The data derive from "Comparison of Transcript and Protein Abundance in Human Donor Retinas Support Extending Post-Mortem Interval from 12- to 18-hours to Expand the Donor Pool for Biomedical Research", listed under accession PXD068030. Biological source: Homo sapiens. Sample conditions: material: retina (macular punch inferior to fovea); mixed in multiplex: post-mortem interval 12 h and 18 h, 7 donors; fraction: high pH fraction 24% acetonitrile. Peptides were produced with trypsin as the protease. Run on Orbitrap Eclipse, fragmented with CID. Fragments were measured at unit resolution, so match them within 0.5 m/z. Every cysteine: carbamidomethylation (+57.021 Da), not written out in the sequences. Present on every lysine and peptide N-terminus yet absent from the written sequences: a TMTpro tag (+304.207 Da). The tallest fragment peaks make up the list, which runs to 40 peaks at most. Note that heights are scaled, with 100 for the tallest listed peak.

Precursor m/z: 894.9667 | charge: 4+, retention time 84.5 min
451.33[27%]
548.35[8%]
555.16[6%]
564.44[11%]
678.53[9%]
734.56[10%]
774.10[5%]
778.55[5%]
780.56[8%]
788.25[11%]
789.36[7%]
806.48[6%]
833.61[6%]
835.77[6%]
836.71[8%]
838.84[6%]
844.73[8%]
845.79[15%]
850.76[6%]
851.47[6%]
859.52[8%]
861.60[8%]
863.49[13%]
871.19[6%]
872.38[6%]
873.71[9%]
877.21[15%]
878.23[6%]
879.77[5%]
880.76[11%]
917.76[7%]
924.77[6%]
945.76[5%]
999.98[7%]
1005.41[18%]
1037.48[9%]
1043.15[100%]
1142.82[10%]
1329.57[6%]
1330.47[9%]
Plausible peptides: {"NLLEVSEVEQELACQNDHSSALQNIK": "90%"}
Elemental formula: C139[13C]14H252N38[15N]4O53S
Calculated mass: 3575.8387 Da
Precursor error: -0.3 ppm
Intensity explained: 43%
Backbone bonds with an ion: 7 of 25
Organism: Homo sapiens
Measured neutral mass: 3575.838 Da
Order not fixed by the main ion series: N1-V5, S6-L12, A13-A21
Fragment matches:
451.33 → y1
564.44 → y2
678.53 → y3
806.48 → y4
844.73 → b12++
871.19 → b13-H2O++
873.71 → b5
945.76 → y14++
1043.15 → b25+++
1329.57 → b21++